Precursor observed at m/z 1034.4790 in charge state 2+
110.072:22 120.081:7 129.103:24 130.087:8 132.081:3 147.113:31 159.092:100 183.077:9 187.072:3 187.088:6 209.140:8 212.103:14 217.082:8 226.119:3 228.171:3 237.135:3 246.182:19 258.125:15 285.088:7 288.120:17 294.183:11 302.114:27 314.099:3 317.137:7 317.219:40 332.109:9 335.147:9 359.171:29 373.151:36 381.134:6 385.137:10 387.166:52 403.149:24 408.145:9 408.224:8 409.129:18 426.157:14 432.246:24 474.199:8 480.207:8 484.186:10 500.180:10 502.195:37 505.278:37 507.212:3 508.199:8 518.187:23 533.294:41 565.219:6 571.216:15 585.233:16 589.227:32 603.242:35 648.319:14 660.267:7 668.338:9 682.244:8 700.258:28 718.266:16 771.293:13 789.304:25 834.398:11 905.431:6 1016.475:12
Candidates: {"QC[Carbamidomethyl]HVGADGSVFNKYPNFK": 0.90}
Precursor mass error: -9.6 ppm
Matched intensity: 20%
Bonds covered: 6 of 17
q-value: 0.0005
Organism: Neurospora crassa
Residues whose order the peaks leave open: Q1-H3, V4-K13
Peak assignments:
m/z 147.11: y1
m/z 294.18: y2
m/z 408.22: y3
m/z 505.28: y4
m/z 668.34: y5
m/z 426.16: b3
m/z 129.10: y1-H2O
m/z 130.09: y1-NH3
m/z 408.15: b3-H2O
m/z 409.13: b3-NH3
m/z 507.21: b4-H2O
m/z 508.20: b4-NH3
m/z 565.22: b5-NH3
m/z 110.07: Imm-H
m/z 120.08: Imm-F

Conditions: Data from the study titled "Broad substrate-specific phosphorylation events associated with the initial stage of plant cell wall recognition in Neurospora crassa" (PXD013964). Sample source (organism): Neurospora crassa. Experimental condition: strain: FGSC 2489; genotype: wild type; medium: Vogel's salts, pre-grown on 2% sucrose; treatment: D-galacturonic acid + L-rhamnose; dose: 1 mM each; time: 2 minute. The peptides result from digestion with trypsin. These spectra were measured on Q Exactive.